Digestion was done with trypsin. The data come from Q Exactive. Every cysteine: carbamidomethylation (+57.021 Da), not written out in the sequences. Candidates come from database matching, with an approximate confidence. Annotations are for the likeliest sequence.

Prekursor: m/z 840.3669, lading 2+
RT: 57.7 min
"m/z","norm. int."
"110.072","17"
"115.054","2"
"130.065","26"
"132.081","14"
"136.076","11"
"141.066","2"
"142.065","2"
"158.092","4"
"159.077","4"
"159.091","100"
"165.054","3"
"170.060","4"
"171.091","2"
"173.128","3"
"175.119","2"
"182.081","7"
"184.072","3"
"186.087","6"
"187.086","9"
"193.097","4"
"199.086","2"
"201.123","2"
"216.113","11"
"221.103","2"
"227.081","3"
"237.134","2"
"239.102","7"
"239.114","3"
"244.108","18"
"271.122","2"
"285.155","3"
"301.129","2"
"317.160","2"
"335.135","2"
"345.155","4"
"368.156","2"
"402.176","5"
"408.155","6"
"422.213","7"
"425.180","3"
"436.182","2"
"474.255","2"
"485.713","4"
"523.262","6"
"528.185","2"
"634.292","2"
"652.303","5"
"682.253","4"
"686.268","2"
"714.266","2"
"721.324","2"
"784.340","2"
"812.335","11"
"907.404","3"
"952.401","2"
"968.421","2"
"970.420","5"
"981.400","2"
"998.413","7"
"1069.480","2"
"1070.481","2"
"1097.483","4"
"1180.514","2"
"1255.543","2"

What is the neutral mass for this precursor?
Evaluating 2 × (m/z − 1.00728) gives 1678.719 Da.

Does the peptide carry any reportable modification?
No reportable modification.

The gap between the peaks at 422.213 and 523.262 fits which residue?
Observed difference: 101.049. Matching residue: threonine (T). Residue mass: 101.048.

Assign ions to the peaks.
182.081 = y1 +Y, 239.102 = y2 +G, 425.180 = y3 +W, 186.087 = b2 +NA, 285.155 = b3 +V, 422.213 = b4 +H, 523.262 = b5 +T, 652.303 = b6 +E, 812.335 = b7 +C, 998.413 = b8 +W, 1097.483 = b9 +V, 1255.543 = b11 +TG, 721.324 = b12 2+ +W, 634.292 = b6-H2O, 1180.514 = b10-H2O, 158.092 = a2, 784.340 = a7, 970.420 = a8, 1069.480 = a9, 141.066 = int(TG-H2O), 159.077 = int(TG), 173.128 = int(VT-CO), 201.123 = int(VT), 216.113 = int(GW-CO), 221.103 = int(HT-H2O), 237.134 = int(VH), 239.114 = int(HT), 244.108 = int(GW), 301.129 = int(GWG), 345.155 = int(TGW), 368.156 = int(HTE), 402.176 = int(TGWG), 528.185 = int(HTEC), 110.072 = H immonium, 136.076 = Y immonium, 159.091 = W immonium, 1070.481 = a9 isotope

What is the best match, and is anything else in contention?
NAVHTECWVTGWGY, probability 0.99

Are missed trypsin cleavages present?
No.

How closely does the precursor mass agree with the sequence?
By calculation the m/z is 840.3672, which means an error of -0.3 ppm.

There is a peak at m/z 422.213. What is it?
Identity of m/z 422.213: b4 - the first 4 residues (NAVH), charge 1+.